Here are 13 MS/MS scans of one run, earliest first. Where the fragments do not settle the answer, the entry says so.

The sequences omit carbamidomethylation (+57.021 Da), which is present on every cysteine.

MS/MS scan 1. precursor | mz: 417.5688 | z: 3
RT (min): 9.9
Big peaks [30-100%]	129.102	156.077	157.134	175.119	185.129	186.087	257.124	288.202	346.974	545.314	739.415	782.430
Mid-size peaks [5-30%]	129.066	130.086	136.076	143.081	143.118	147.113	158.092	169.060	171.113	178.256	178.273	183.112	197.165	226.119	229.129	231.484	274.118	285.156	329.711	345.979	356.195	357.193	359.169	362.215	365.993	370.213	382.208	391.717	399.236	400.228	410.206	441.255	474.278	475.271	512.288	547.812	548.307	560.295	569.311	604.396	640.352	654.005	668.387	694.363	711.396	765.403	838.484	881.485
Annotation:
m/z 156.077: y1
m/z 157.134: a2
m/z 185.129: b2
m/z 257.124: AGQ internal
m/z 285.156: y4++
m/z 356.195: y6++
m/z 370.213: b4
m/z 391.717: y7++
m/z 441.255: y8++
m/z 475.271: b10-H2O++
m/z 548.307: b11++
m/z 569.311: y4
m/z 640.352: y5
m/z 694.363: y6-NH3
m/z 711.396: y6
m/z 765.403: y7-NH3
m/z 782.430: y7
m/z 881.485: y8
Peptide candidates:
1. IAGQVAAANK[Carbamyl]KH (0.60)
2. IAGQVAAANKK[Carbamyl]H (0.30)
The site of the modification is ambiguous.

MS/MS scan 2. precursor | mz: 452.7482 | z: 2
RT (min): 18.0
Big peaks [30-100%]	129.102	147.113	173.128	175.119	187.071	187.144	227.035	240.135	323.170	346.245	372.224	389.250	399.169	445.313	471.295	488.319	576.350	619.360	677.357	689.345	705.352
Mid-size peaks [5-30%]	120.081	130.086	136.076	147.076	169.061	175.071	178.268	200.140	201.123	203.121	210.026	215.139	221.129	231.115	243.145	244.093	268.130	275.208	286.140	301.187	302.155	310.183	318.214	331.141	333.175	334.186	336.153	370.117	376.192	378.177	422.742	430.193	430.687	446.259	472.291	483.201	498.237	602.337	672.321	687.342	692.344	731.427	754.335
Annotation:
m/z 129.102: y1-H2O
m/z 130.086: y1-NH3
m/z 147.113: y1
m/z 169.061: b2-H2O
m/z 187.071: b2
m/z 268.130: b3-H2O
m/z 286.140: b3
m/z 301.187: y2-NH3
m/z 302.155: MVA internal
m/z 310.183: y5++
m/z 318.214: y2
m/z 372.224: y3-NH3
m/z 389.250: y3
m/z 399.169: b4-H2O
m/z 471.295: y4-NH3
m/z 488.319: y4
m/z 498.237: b5-H2O
m/z 602.337: y5-NH3
m/z 619.360: y5
Peptide candidates:
1. EGVMVAK[Carbamyl]K (0.90)

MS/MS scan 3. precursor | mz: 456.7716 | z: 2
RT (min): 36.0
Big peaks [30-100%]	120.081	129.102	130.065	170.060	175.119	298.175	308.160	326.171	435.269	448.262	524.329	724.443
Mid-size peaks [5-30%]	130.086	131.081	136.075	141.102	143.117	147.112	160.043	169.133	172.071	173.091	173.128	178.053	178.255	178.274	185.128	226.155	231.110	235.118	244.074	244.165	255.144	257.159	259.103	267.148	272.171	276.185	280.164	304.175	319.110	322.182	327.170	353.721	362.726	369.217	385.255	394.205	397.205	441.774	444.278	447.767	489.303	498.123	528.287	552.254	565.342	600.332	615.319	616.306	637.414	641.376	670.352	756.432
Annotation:
m/z 172.071: b2
m/z 175.119: y1
m/z 231.110: a3
m/z 255.144: y2-NH3
m/z 259.103: b3
m/z 272.171: y2
m/z 362.726: y6-NH3++
m/z 385.255: y3
m/z 447.767: prec-H2O++
m/z 448.262: prec-NH3++
m/z 524.329: y4-NH3
m/z 528.287: b5
m/z 637.414: y5-NH3
m/z 641.376: b6
m/z 724.443: y6-NH3
Peptide candidates:
1. [Carbamyl]-GASIRIPR (0.85)

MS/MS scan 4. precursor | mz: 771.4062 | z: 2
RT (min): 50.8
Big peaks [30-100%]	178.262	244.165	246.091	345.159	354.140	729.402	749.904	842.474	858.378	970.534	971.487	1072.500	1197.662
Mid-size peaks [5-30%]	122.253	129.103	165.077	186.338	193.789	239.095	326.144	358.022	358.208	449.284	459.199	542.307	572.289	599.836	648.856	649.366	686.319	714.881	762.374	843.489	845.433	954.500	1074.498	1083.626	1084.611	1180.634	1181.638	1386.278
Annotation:
m/z 129.103: y1-H2O
m/z 244.165: y2
m/z 246.091: b2
m/z 345.159: b3
m/z 358.208: y3
m/z 459.199: b4
m/z 542.307: y9++
m/z 572.289: b5
m/z 648.856: y11++
m/z 729.402: y6
m/z 842.474: y7
m/z 970.534: y8
m/z 1083.626: y9
m/z 1180.634: y10-NH3
m/z 1181.638: y10-NH3 isotope
m/z 1197.662: y10
Peptide candidates:
1. [Carbamyl]-AMVNLQIQKDNPK (0.85)

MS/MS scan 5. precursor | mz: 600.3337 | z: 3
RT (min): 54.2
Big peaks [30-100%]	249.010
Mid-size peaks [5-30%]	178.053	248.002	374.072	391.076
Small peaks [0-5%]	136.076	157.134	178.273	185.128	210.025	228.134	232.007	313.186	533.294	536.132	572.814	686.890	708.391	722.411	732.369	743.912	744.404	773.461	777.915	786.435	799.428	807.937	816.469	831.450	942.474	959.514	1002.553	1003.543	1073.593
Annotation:
m/z 157.134: a2
m/z 185.128: b2
m/z 313.186: b3
m/z 572.814: y11++
m/z 708.391: y14++
m/z 743.912: y15++
m/z 807.937: y16++
m/z 816.469: y8
m/z 1002.553: y9
m/z 1073.593: y10
Peptide candidates:
1. ALQASALAAWGGKAANK[Carbamyl]K (0.20)
2. ALQASALAAWGGK[Carbamyl]AANKK (0.15)
The site of the modification is ambiguous.

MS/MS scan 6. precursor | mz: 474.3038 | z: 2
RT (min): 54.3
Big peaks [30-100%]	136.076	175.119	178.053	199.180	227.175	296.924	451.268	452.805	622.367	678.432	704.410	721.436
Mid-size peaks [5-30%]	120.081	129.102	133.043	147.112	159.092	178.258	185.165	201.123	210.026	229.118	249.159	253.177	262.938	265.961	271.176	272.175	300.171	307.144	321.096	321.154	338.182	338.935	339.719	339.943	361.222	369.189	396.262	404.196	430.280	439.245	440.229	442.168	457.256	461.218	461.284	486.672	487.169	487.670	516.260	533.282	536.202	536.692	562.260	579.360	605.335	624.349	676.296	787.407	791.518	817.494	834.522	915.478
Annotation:
m/z 136.076: imm(Y)
m/z 175.119: y1
m/z 199.180: a2
m/z 227.175: b2
m/z 271.176: VK[Carbamyl] internal
m/z 321.154: y2-NH3
m/z 338.182: y2
m/z 361.222: y5++
m/z 451.268: y3
m/z 605.335: y4-NH3
m/z 622.367: y4
m/z 704.410: y5-NH3
m/z 721.436: y5
m/z 817.494: y6-NH3
m/z 834.522: y6
Peptide candidates:
1. LLVK[Carbamyl]LYR (0.90)

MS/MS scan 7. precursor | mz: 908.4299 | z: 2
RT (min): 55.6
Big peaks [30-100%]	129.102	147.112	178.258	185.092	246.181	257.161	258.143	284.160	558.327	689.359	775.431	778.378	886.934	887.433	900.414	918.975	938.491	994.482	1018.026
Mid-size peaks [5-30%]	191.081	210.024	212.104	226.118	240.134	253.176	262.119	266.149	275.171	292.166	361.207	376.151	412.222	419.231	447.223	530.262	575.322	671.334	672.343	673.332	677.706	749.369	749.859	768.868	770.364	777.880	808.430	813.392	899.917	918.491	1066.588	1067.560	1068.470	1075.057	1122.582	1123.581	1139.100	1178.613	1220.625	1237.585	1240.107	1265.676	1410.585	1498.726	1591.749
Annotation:
m/z 129.102: y1-H2O
m/z 147.112: y1
m/z 191.081: b1
m/z 226.118: AGP internal
m/z 257.161: y2-H2O
m/z 258.143: y2-NH3
m/z 262.119: b2
m/z 266.149: PSV-H2O internal
m/z 275.171: y2
m/z 284.160: PSV internal
m/z 376.151: PYD internal
m/z 412.222: PSVQ internal
m/z 558.327: y5
m/z 749.369: y13++
m/z 768.868: y14-H2O++
m/z 777.880: y14++
m/z 778.378: y14++ isotope
m/z 808.430: y7
m/z 813.392: y15++
m/z 899.917: prec-NH3++
m/z 900.414: prec-NH3++ isotope
m/z 994.482: y9
m/z 1122.582: y10
m/z 1123.581: y10 isotope
m/z 1237.585: y11
Peptide candidates:
1. [Carbamyl]-FAGPYDKGEYSPSVQK (0.85)

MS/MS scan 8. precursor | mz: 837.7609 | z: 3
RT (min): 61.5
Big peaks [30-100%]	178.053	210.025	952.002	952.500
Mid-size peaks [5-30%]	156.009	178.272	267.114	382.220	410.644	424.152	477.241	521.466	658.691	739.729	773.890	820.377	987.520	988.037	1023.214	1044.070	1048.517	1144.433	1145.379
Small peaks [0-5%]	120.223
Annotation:
m/z 267.114: a2
m/z 424.152: b3
m/z 952.002: y17++
m/z 952.500: y17++ isotope
m/z 987.520: y18++
m/z 1044.070: y19++
Peptide candidates:
1. MYELAPEKTQPALLSTFSGDRR as its M+1 isotope (0.60)

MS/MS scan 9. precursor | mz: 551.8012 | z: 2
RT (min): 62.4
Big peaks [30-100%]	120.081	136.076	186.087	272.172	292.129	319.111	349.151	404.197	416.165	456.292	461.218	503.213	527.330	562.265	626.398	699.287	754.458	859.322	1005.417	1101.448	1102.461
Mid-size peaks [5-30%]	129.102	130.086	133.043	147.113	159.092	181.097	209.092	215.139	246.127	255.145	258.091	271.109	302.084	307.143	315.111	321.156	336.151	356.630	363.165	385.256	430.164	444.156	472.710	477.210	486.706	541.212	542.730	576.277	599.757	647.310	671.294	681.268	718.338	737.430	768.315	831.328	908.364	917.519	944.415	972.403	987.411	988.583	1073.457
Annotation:
m/z 136.076: imm(Y)
m/z 186.087: b2
m/z 255.145: y2-NH3
m/z 272.172: y2
m/z 321.156: a3
m/z 349.151: b3
m/z 363.165: AYQ internal
m/z 385.256: y3
m/z 456.292: y4
m/z 477.210: b4
m/z 527.330: y5
m/z 576.277: b5
m/z 626.398: y6
m/z 647.310: b6
m/z 737.430: y7-NH3
m/z 754.458: y7
m/z 917.519: y8
Peptide candidates:
1. [Carbamyl]-AAYQVAALPR (0.85)

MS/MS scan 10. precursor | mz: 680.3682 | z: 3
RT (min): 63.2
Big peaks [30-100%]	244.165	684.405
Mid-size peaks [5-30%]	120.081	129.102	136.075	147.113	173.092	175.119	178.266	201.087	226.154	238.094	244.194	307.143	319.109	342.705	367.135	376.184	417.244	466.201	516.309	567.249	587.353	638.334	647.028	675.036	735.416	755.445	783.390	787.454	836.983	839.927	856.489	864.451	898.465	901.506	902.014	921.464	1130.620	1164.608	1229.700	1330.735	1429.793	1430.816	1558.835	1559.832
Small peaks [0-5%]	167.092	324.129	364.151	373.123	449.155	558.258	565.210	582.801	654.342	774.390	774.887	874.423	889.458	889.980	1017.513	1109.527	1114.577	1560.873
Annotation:
m/z 120.081: imm(F)
m/z 129.102: y1-H2O
m/z 147.113: y1
m/z 226.154: y2-H2O
m/z 238.094: b2
m/z 244.165: y2
m/z 367.135: b3
m/z 376.184: FLD internal
m/z 466.201: b4
m/z 567.249: b5
m/z 647.028: y17+++
m/z 654.342: b12++
m/z 787.454: y14++
m/z 836.983: y15++
m/z 889.458: b16-H2O++
m/z 898.465: b16++
m/z 901.506: y16++
m/z 902.014: y16++ isotope
Peptide candidates:
1. [Carbamyl]-GHEVTVLRPSTSIFLDPK (0.35)

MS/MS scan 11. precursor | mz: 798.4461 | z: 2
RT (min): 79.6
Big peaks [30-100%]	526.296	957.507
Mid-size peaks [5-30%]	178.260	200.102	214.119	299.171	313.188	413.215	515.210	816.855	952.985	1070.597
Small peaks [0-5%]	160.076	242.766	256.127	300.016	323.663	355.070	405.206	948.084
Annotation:
m/z 200.102: b2
m/z 214.119: VN internal
m/z 299.171: b3
m/z 313.188: VVN internal
m/z 413.215: b4
m/z 526.296: b5
m/z 957.507: y10
m/z 1070.597: y11
Peptide candidates:
1. [Carbamyl]-GVVNILPGSGSLVGQR (0.40)

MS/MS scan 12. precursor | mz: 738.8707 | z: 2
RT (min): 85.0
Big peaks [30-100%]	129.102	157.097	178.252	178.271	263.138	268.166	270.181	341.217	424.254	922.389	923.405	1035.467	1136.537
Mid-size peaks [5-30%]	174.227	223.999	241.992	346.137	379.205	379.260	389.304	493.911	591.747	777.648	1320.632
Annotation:
m/z 129.102: a1
m/z 157.097: b1
m/z 270.181: b2
m/z 341.217: b3
m/z 424.254: b4-H2O
m/z 922.389: y8
m/z 1035.467: y9
m/z 1136.537: y10
m/z 1320.632: y12
Peptide candidates:
1. [Carbamyl]-ILATLSENNMEAK (0.40)

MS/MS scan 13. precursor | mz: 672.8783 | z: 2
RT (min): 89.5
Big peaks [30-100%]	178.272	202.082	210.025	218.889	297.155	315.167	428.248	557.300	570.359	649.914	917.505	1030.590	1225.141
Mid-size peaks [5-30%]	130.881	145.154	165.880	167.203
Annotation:
m/z 202.082: b2
m/z 297.155: b3-H2O
m/z 315.167: b3
m/z 428.248: b4
m/z 570.359: y6
m/z 917.505: y9
m/z 1030.590: y10
Peptide candidates:
1. [Carbamyl]-GTLIEAFPVLGGK (0.40)

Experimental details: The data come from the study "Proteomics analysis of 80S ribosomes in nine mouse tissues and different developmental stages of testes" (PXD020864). Sample species: Mus musculus. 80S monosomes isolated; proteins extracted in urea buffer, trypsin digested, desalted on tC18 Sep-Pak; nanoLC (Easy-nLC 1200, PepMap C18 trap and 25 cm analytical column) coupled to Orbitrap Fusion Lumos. Experimental condition: material: liver; time: adult; extract: 80S ribosome (monosome) proteins. The peptides result from digestion with trypsin. Spectra from Orbitrap Fusion Lumos, fragmentation method HCD.